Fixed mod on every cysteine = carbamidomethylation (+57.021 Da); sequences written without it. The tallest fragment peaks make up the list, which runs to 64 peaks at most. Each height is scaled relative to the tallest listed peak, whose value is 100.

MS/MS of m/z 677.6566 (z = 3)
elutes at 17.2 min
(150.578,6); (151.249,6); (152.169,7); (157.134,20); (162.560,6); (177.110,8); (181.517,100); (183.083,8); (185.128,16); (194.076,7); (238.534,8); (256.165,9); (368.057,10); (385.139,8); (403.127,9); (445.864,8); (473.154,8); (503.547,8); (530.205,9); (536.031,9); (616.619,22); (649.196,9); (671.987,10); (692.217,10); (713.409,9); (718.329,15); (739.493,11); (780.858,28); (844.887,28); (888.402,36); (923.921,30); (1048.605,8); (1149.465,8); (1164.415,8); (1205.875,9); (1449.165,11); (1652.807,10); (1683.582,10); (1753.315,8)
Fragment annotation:
mz,ion
718.329,y7
780.858,y16 2+
844.887,y18 2+
888.402,y19 2+
923.921,y20 2+
185.128,b2
256.165,b3
157.134,a2
671.987,prec-NH3 3+
Sequence: ALASGAGGEGGVEKEPTGAGCR
Confidence: weak
Observed mass: 2029.948 Da

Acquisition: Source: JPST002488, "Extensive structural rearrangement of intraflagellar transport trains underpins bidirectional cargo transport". Biological source: Chlamydomonas reinhardtii. Deciliated cilia cross-linked in situ with 1 mM DSSO, acetone precipitated, reduced, alkylated, digested with trypsin/LysC, C18 desalted, fractionated by Superdex 30 size exclusion chromatography; Orbitrap Eclipse LC-MS with FAIMS at several compensation voltages. Sample details: strain: CC-4422 (dhc1b-3, mt+); genotype: dhc1b-3 temperature-sensitive dynein-2 heavy chain mutant; material: cilia; treatment: 34 °C for 10 hours, in situ DSSO cross-linking; medium: Tris-acetate-phosphate (TAP); extract: DSSO cross-linked peptides, size exclusion chromatography fraction; fraction: SEC C4. Proteolysis was carried out with trypsin. What were the spectra measured on? Orbitrap Eclipse.